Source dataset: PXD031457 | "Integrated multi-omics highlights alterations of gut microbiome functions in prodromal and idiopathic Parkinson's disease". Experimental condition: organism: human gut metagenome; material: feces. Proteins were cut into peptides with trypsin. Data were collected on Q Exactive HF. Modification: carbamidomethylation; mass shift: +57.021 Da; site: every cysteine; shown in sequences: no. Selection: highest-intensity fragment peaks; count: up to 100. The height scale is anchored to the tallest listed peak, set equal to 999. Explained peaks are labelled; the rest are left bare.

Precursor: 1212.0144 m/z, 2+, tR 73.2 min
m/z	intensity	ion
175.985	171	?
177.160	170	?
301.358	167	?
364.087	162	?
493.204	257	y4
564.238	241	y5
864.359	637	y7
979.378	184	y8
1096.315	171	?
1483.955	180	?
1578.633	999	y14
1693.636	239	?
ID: ANQM[Oxidation]GLVDPDSATQDWNAACDK (tentative, 60%)